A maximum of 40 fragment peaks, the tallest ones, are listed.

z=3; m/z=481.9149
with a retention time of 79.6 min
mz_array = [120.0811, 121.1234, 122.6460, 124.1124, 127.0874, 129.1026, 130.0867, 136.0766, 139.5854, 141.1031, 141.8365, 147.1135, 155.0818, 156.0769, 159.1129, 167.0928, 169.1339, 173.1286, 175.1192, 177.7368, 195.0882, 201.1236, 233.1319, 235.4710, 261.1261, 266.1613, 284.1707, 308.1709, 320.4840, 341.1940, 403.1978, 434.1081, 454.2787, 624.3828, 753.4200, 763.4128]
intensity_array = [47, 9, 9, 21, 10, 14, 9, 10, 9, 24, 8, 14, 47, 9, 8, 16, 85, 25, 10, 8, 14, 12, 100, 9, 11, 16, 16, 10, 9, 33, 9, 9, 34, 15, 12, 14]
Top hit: M(ox)IPGFEEGLIGHK 0.99
Modified residues: oxidation on M1
Formula: C65H102N16O19S
Monoisotopic mass: 1442.7228 Da
Error: +0.1 ppm
Matched intensity: 58%
Bonds covered: 7 of 12
Protein match: Trigger factor (tig, B4EU52)
Location: 194-206
Peaks accounted for: [(120.0811, "imm. F"), (127.0874, "internal PG-CO"), (129.1026, "y1-H2O"), (130.0867, "y1-NH3"), (147.1135, "y1"), (155.0818, "internal PG"), (167.0928, "internal GH-CO"), (195.0882, "internal GH"), (233.1319, "a2"), (261.1261, "b2"), (266.1613, "y2-H2O"), (284.1707, "y2"), (308.1709, "internal IGH"), (341.1940, "y3"), (454.2787, "y4"), (624.3828, "y6"), (753.4200, "y7")]

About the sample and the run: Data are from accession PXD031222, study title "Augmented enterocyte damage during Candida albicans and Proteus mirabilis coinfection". Species in the dataset: Candida albicans and Proteus mirabilis HI4320. Sample conditions: strain: HI4320; medium: KBM cell culture medium; treatment: none (unconditioned medium); time: 5 h. The protease used was trypsin. Note that the instrument was Q Exactive HF.